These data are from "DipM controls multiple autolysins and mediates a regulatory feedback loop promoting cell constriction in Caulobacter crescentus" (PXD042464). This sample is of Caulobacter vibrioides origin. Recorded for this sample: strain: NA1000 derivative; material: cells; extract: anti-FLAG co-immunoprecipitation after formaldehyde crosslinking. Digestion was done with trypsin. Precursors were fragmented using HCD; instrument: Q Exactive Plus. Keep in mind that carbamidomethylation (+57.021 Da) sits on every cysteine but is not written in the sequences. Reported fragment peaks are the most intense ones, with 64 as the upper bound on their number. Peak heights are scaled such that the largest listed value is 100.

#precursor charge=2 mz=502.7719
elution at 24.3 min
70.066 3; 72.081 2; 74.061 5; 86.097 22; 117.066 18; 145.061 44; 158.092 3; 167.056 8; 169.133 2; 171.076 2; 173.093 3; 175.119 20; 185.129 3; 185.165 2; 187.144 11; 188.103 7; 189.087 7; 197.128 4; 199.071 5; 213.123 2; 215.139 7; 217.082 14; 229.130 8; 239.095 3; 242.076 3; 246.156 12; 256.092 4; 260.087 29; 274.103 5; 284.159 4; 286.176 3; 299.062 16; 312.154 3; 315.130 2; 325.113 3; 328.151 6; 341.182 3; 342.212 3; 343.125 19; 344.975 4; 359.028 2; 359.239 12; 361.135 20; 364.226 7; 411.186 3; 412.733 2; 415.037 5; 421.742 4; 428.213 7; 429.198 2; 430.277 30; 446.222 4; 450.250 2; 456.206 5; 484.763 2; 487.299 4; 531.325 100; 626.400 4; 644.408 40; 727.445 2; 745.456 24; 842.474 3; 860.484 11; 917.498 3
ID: SGDTLTAIAR (99%)
Elemental formula: C41H73N13O16
Calculated mass: 1003.5298 Da
Share of listed intensity explained: 84%
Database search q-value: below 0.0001
From protein: Cell division protein DipM (dipM, A0A0H3C9Q9)
Protein positions: 301-310
Organism: Caulobacter vibrioides
Precursor neutral mass: 1003.529 Da
Stretches of unproven order: none
Peak labels: 74.061 is imm(T), 86.097 is imm(L/I), 117.066 is a2, 145.061 is b2, 158.092 is y1-NH3, 173.093 is int. TA, 175.119 is y1, 185.129 is int. AI, 187.144 is int. TL-CO, 189.087 is int. DT-CO, 197.128 is int. TL-H2O, 199.071 is int. DT-H2O, 215.139 is int. TL, 217.082 is int. DT, 229.130 is y2-NH3, 242.076 is b3-H2O, 246.156 is y2, 256.092 is int. GDT-H2O, 260.087 is b3, 274.103 is int. GDT, 286.176 is int. LTA, 342.212 is y3-NH3, 343.125 is b4-H2O, 359.239 is y3, 361.135 is b4, 364.226 is y7-H2O++, 421.742 is y8-H2O++, 430.277 is y4, 450.250 is y9-H2O++, 456.206 is b5-H2O, 531.325 is y5, 626.400 is y6-H2O, 644.408 is y6, 727.445 is y7-H2O, 745.456 is y7, 842.474 is y8-H2O, 860.484 is y8, 917.498 is y9